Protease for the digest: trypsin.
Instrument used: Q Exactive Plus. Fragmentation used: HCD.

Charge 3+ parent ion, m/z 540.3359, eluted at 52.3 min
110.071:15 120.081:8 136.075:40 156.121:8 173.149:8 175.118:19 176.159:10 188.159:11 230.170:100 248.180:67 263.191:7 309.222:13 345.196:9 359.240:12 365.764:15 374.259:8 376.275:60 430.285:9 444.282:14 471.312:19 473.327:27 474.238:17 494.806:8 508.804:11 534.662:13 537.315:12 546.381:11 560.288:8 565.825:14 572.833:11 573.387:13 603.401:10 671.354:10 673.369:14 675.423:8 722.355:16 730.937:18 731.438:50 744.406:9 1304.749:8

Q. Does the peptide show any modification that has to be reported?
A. Yes, as follows: a TMT 6/10/11-plex tag on the N-terminus, a TMT 6/10/11-plex tag on K3 and a TMT 6/10/11-plex tag on K8.

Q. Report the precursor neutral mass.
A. 1617.986 Da, the result of (m/z minus 1.00728) times 3.

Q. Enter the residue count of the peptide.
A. The peptide is 8 residues long.

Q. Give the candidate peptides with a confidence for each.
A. {"(tmt)-EDK(tmt)LEAVK(tmt)": "99%"}

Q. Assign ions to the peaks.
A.
y1 376.275
y3 546.381
y4 675.423
y6 2+ 573.387
b2 474.238
b5 2+ 537.315
b6 2+ 572.833
precursor-NH3 3+ 534.662
intact tag 230.170

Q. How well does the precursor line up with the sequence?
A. The deviation from the calculated m/z of 540.3376 is -3.2 ppm.

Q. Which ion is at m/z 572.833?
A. Ion b6 2+ is the peak at m/z 572.833: the first 6 residues (EDKLEA), charge 2+.

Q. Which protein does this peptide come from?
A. DNA polymerase delta subunit 3 (Pold3, Q9EQ28), residues 82 to 89.